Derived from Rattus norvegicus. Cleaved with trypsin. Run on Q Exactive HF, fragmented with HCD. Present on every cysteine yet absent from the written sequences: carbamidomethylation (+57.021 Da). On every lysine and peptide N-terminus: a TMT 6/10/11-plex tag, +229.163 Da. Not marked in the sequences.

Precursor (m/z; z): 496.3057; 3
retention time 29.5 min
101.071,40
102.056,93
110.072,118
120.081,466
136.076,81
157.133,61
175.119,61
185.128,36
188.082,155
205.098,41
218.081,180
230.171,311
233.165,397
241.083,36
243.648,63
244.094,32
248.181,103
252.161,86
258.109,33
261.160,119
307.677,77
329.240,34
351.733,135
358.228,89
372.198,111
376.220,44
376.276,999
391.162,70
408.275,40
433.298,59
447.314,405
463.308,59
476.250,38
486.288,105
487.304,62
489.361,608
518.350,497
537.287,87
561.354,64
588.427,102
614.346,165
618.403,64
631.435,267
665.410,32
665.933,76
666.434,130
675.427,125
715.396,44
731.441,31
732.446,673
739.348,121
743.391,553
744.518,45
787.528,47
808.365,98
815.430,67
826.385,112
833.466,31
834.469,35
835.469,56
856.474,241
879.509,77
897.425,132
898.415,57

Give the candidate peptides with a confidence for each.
{"QQQEILAAK": "very high"}

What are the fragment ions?
376.276  y1
743.391  b4
518.350  y3
447.314  y2
230.171  whole tag
631.435  y4
856.474  b5
614.346  b3
486.288  b2
102.056  immonium E
358.228  b1
744.518  y5
715.396  a4
101.071  immonium Q

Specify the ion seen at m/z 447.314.
m/z 447.314 is due to y2, that is, the last 2 residues (AK), charge 1+.

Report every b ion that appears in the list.
b1, b2, b3, b4 and b5.